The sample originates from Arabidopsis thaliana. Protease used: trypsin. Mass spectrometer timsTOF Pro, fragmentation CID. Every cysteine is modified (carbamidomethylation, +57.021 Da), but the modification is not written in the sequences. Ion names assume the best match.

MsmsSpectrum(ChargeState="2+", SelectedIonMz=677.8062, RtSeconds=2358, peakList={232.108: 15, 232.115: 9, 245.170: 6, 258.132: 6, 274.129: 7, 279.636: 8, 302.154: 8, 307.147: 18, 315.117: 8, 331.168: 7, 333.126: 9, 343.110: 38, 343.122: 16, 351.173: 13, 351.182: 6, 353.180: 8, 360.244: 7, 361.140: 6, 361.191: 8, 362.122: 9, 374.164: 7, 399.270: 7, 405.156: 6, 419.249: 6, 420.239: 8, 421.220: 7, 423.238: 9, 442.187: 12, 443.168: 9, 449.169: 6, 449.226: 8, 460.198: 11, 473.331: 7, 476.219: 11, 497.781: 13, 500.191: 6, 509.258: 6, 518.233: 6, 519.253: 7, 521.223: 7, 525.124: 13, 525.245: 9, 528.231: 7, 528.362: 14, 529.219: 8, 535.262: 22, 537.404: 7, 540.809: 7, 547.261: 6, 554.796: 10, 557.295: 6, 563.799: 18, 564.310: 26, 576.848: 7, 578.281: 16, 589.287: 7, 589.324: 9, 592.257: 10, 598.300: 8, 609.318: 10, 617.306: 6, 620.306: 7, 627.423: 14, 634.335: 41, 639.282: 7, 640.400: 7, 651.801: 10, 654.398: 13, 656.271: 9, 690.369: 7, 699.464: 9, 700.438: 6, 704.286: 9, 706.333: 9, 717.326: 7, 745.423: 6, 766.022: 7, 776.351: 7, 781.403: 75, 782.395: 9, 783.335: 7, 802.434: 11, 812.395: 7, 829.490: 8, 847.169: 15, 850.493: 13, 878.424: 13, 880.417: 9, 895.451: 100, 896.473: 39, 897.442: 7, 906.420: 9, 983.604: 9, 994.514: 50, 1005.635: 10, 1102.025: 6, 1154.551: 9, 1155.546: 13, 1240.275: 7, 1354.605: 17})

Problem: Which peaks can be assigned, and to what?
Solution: y7+ = 895.451, y6+ = 781.403, y8+ = 994.514, y5+ = 634.335, b3-H2O+ = 343.110, y4+ = 535.262, y2+ = 307.147, y9+ isotope = 1155.546, y7-NH3+ = 878.424, b4-H2O+ = 442.187, internal NFVD = 476.219, b4+ = 460.198, a3+ = 333.126, y9+ = 1154.551, b6-NH3+ = 704.286, y3+ = 420.239, internal VNF = 361.191, internal CVNF = 521.223, y4-NH3+ = 518.233, y5-NH3+ = 617.306

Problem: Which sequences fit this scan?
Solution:
#1 EACVNFVDLCK: near certain